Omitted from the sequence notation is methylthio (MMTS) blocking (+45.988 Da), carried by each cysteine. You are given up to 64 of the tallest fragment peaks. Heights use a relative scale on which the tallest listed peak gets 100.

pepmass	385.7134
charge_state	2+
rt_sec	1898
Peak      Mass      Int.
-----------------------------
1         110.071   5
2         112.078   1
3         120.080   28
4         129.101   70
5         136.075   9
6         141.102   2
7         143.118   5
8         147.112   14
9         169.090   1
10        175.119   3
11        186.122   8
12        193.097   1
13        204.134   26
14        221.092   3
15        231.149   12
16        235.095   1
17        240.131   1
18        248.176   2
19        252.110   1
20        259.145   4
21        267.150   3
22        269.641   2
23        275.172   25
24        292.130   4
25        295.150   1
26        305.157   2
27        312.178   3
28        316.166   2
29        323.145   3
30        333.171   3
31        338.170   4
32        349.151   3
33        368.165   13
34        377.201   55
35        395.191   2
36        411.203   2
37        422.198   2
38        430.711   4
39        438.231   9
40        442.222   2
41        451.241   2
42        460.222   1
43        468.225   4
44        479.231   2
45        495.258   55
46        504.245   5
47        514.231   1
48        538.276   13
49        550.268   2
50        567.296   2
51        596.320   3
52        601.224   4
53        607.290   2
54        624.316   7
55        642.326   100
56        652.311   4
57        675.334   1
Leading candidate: KFGYAGK
Chance of being right: 0.99
Modified residues: none | Calculated monoisotopic mass: 769.4123 Da | Share of listed intensity explained: 79% | Bond coverage: 6 of 6
Explained peaks: immonium F = 120.080, y1-H2O = 129.101, immonium Y = 136.075, y1 = 147.112, y2-H2O = 186.122, GY-CO internal = 193.097, y2 = 204.134, GY internal = 221.092, a2 = 248.176, b2-NH3 = 259.145, y3 = 275.172, GYA internal = 292.130, b3-NH3 = 316.166, GYAG internal = 349.151, parent-NH3++ = 377.201, y4 = 438.231, b4-NH3 = 479.231, y5 = 495.258, b5-NH3 = 550.268, b5 = 567.296, a6 = 596.320, b6-NH3 = 607.290, b6 = 624.316, y6 = 642.326

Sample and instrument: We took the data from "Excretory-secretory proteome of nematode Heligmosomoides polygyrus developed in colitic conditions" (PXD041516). The material is from Heligmosomoides polygyrus bakeri. Sample conditions: material: excretory-secretory products; time: L4 stage (6 days post infection). The protease here was trypsin. The spectra were recorded on LTQ Orbitrap Elite.